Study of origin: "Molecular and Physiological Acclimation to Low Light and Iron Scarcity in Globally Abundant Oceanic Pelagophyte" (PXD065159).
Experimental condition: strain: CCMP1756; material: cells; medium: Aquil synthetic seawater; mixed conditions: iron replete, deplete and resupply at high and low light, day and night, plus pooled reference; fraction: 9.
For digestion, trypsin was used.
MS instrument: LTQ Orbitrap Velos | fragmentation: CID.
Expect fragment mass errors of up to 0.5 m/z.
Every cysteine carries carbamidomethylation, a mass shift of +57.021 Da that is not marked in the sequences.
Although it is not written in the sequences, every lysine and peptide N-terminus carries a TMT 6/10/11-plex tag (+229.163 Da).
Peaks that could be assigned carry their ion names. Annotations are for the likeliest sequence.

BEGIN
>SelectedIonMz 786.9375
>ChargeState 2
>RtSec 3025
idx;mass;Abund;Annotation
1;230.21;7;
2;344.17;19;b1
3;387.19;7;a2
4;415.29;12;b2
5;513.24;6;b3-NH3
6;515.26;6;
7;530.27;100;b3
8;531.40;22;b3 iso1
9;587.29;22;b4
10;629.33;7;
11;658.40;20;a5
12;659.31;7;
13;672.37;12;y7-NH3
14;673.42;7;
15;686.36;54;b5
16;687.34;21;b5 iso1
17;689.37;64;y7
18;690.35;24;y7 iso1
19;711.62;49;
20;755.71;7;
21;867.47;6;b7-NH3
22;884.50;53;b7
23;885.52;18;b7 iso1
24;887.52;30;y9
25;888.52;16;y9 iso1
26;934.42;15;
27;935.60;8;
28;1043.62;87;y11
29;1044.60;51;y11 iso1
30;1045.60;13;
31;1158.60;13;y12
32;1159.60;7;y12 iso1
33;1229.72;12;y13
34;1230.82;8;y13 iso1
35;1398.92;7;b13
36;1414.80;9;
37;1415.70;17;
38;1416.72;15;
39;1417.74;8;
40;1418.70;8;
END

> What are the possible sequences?
NADGVVVPGGFGVR
Estimated probability: 0.99

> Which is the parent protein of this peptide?
CTP synthase (PECAL_2P15140, A0A8J2SEQ9), residues 386 to 399.

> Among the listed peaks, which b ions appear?
b1, b2, b3, b4, b5, b7 and b13.